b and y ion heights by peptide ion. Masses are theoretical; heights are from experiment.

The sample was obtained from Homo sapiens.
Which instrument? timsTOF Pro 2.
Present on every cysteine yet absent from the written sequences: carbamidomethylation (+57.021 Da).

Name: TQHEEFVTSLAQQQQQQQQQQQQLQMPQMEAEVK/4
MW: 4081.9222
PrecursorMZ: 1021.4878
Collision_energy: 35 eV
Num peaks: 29
367.172 423 b3
375.224 369 y3
446.261 327 y4
466.231 731 y8^2
531.752 482 y9^2
575.304 378 y5
595.781 462 y10^2
622.301 378 b11^2
625.258 614 b5
652.323 614 y11^2
686.331 472 b12^2
706.344 236 y6
716.352 504 y12^2
750.360 420 b13^2
772.326 87 b6
780.381 572 y13^2
814.389 802 b14^2
871.394 330 b7
908.440 543 y15^2
931.455 999 y8
942.448 356 b16^2
972.442 162 b8
972.469 550 y16^2
1062.496 569 y9
1134.536 446 b19^2
1164.557 330 y19^2
1172.558 71 b10
1190.554 294 y10
1303.638 155 y11

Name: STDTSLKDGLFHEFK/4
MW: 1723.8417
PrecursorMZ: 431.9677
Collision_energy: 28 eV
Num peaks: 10
294.181 867 y2
423.224 505 y3
439.232 970 y7^2
560.283 999 y4
560.793 643 y9^2
660.851 729 y11^2
707.351 419 y5
877.457 861 y7
992.484 913 y8
1120.579 539 y9

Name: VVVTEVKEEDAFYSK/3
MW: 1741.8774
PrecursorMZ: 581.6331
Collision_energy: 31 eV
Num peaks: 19
298.213 243 b3
397.208 249 y3
399.260 236 b4
544.277 336 y4
558.764 320 y9^2
600.311 158 b11^2
608.298 416 y10^2
615.314 225 y5
672.820 271 y11^2
673.846 376 b12^2
723.343 721 y12^2
730.341 283 y6
772.878 999 y13^2
822.412 262 y14^2
859.383 271 y7
988.426 291 y8
1116.521 450 y9
1215.589 174 y10
1344.632 122 y11

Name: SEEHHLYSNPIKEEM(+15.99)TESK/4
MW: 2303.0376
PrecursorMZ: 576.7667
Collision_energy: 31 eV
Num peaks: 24
234.145 721 y2
310.625 464 b5^2
363.187 609 y3
367.167 429 b6^2
464.235 999 y4
483.183 179 b4
492.215 352 b8^2
499.229 633 y8^2
549.236 514 b9^2
555.771 429 y9^2
604.297 577 y10^2
611.271 366 y5
620.242 700 b5
704.835 531 y12^2
733.326 366 b6
740.313 514 y6
786.367 165 y13^2
847.394 208 b14^2
869.356 457 y7
896.390 331 b7
911.438 506 y15^2
983.422 260 b8
997.451 292 y8
1097.465 190 b9

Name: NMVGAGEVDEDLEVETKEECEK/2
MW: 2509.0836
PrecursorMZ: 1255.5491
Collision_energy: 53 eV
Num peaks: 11
345.159 999 b3
436.186 667 y3
530.239 351 b6
659.282 343 b7
694.271 507 y5
758.350 527 b8
822.366 324 y6
873.377 343 b9
923.414 546 y7
1052.456 265 y8
1151.525 254 y9